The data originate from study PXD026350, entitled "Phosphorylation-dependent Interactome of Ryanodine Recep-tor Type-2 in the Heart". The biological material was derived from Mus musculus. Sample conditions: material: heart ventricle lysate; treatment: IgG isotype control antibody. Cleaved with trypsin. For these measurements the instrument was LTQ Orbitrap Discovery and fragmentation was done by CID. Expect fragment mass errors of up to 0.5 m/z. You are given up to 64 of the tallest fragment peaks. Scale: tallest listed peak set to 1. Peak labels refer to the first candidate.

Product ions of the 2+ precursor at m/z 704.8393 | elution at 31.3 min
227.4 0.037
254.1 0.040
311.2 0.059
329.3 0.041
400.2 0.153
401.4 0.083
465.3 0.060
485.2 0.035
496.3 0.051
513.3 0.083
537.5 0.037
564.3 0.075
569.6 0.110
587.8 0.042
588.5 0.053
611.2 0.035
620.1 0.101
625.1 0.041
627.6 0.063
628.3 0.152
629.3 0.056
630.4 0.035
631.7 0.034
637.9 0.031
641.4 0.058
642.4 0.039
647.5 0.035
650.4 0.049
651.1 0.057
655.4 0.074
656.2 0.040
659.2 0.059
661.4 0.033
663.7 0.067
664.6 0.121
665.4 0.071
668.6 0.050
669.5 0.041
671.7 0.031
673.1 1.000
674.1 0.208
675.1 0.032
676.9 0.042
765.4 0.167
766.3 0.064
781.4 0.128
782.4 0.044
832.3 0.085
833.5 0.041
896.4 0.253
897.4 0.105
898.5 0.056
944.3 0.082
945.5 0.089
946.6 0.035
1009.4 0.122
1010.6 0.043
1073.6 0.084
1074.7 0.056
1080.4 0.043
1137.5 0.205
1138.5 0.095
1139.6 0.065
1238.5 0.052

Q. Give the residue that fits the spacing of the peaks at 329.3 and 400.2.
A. They sit 70.9 apart, and that matches alanine (A) (residue mass 71.0).

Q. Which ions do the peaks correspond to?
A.
ion	m/z
y4	465.3
y5 +Y	628.3
y6 +H	765.4
y7 +M	896.4
y8 +I	1009.4
y10 +GA	1137.5
y10++	569.6
y11++ +T	620.1
b3 +(cam)-LTG	329.3
b4 +A	400.2
b5 +I	513.3
b7 +MH	781.4
y5-NH3	611.2
b2-H2O	254.1
b3-H2O	311.2
y5 isotope	629.3
y6 isotope	766.3
b7 isotope	782.4
y7 isotope	897.4
y10 isotope	1138.5

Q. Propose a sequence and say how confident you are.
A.
  (cam)-LTGAIMHYGNM(ox)K (0.85)

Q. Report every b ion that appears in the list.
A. b3, b4, b5 and b7.

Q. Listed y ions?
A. y4, y5, y6, y7, y8, y10 and y11.